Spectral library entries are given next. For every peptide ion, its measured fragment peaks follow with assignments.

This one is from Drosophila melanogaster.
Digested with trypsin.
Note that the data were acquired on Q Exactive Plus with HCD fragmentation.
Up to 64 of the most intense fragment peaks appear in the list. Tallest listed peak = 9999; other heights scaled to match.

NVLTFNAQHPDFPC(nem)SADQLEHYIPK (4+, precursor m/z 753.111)
244.166 [9999] y2
214.119 [6855] b2
932.775 [4209] y23 3+
895.080 [4106] y22 3+
992.958 [3459] y16 2+
1220.538 [3103]
1277.082 [2350]
327.203 [2209] b3
861.397 [2060] y21 3+
786.414 [1700] y6
226.155 [1506] y2-H2O
813.385 [1308] y13 2+
812.407 [1293]
927.105 [1266]
305.080 [1255]
812.707 [1200]
1170.012 [1194]
1061.489 [1061] y17 2+
1142.586 [974] y9
215.139 [915] internal-LT
1171.554 [879]
1300.653 [873] y11
505.772 [870] y8-NH3 2+
886.920 [859] y14 2+
899.499 [834] y7
1163.996 [830]
1218.057 [790] y20 2+
699.319 [781]
1291.593 [760] y21 2+
1086.574 [748]
1741.756 [734]
1096.476 [731]
1139.512 [706]
221.129 [702]
357.250 [679] y3
1625.759 [605] y13
657.371 [604] y5
889.077 [600]
1058.467 [579]
1113.473 [546]
428.250 [536] b4
520.313 [518] y4
958.508 [509]
1085.561 [498]
418.165 [497]
969.124 [494]
671.323 [493]
1382.608 [491]
1027.556 [487] y8
488.254 [473]
1529.688 [469]
1039.945 [463]
1117.008 [462] y18-NH3 2+
727.348 [458]
2833.103 [456]
1052.479 [452] y17-H2O 2+
1213.623 [445] y10
774.697 [443]
784.407 [440]
957.422 [435]
1528.709 [434] y12
514.282 [430] y8 2+
598.273 [427]
1314.674 [427]
ID confidence: confident, 99%

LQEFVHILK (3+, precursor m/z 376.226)
86.097 [9999] imm L/I
498.780 [1870] y8-NH3 2+
147.113 [1811] y1
120.081 [1420] imm F
510.341 [1318] y4
131.118 [1255]
129.102 [1250] y1-H2O
84.081 [1172] imm K-NH3
110.072 [1084] imm H
498.287 [1059] y8-H2O 2+
130.086 [956] y1-NH3
434.259 [943] y7-H2O 2+
260.197 [738] y2
251.150 [731] internal-HI
609.409 [623] y5
373.280 [581] y3
84.045 [516] imm E-H2O
624.280 [477]
495.234 [475]
97.169 [475]
249.124 [450] internal-EF-CO
378.742 [434] y6 2+
756.477 [432] y6
242.150 [397] b2
223.156 [383] internal-HI-CO
737.361 [376] b6-NH3
350.219 [328] internal-VHI
225.124 [325] b2-NH3
230.114 [320] internal-QE-CO
623.293 [307]
241.082 [294]
277.118 [257] internal-EF
608.319 [256]
219.149 [242]
101.072 [235] imm Q
850.447 [233] b7-NH3
388.151 [232]
237.135 [230] internal-VH
384.203 [218] internal-FVH
208.096 [214]
97.172 [211]
102.055 [211] imm E
231.113 [206]
213.087 [205]
255.674 [205] y4 2+
157.134 [202]
305.207 [198] y5 2+
195.077 [177]
425.235 [176] b7-H2O 2+
199.181 [173]
258.109 [172] internal-QE
175.119 [167]
212.103 [167]
489.779 [167]
97.065 [166]
443.263 [161] y7 2+
346.224 [157]
450.246 [157]
849.462 [150] b7-H2O
610.371 [145]
101.108 [139] imm K
127.051 [134]
364.234 [134] internal-HIL
272.140 [130]
ID confidence: confident, 99%

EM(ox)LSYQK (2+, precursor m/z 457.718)
86.097 [9999] imm L/I
129.103 [9780] y1-H2O
84.081 [7671] imm K-NH3
147.113 [7181] y1
425.200 [7175]
259.075 [6714] b2-H2O
525.267 [4991] y4
638.351 [4357] y5
234.145 [4040]
195.077 [4028]
130.087 [3913] y1-NH3
70.066 [3259]
567.170 [3190]
257.070 [2985]
167.082 [2886]
428.783 [2684]
110.072 [2544]
416.686 [2478]
258.145 [2435] y2-NH3
102.056 [2117] a1
404.106 [2049]
173.129 [1883]
72.082 [1833]
229.076 [1660]
136.076 [1543] imm Y
216.134 [1491]
207.113 [1475]
97.168 [1473]
416.714 [1442]
438.234 [1415] y3
97.172 [1372]
372.159 [1351] b3-H2O
101.071 [1331] imm Q
275.172 [1329] y2
84.045 [1303] imm E-H2O
201.123 [1297]
213.087 [1254] b2-CH4SO
141.102 [1174]
101.108 [1113] imm K
449.186 [1016]
660.331 [979]
448.688 [934]
257.161 [906] y2-H2O
277.085 [889] b2
240.134 [851]
175.118 [823]
678.341 [822]
292.129 [813]
87.056 [792]
129.098 [764]
185.092 [753]
120.081 [749]
127.112 [733]
408.200 [722]
441.181 [718]
439.175 [714]
157.098 [699]
196.061 [656]
259.062 [647]
224.595 [628]
224.604 [611]
392.199 [591]
209.103 [590]
539.175 [586]
ID confidence: confident, 99%